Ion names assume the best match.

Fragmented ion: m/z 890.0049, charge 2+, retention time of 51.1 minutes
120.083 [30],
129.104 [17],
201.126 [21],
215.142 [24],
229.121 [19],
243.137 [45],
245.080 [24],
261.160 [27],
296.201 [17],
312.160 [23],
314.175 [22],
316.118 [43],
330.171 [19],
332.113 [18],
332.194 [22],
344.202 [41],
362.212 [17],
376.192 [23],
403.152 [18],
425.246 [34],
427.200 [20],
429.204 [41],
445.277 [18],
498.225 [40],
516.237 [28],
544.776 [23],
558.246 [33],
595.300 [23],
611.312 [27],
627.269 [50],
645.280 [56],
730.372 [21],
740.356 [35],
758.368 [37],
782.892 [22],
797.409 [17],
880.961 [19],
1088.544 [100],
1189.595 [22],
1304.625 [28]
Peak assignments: a2 (201.13), b2 (229.12), y2 (261.16), y3 (332.19), b4-H2O (425.25), y4 (445.28)
Potential peptides:
- DILTEHEVQLGVIANK 0.85
- none of these 0.15
PTMs: none
Matched intensity: 12%
Bond coverage: 4 of 15
Organism: Brochothrix thermosphacta
Measured neutral mass: 1777.995 Da
Order not fixed by the main ion series: D1-I2, L3-V12, N15-K16

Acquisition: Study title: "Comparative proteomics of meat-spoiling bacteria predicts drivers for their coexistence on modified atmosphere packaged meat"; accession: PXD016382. Sample conditions: material: bacterial cells; medium: meat simulation medium; time: exponential growth phase. The sample was digested using trypsin. Instrument and fragmentation method: Q Exactive HF-X, HCD.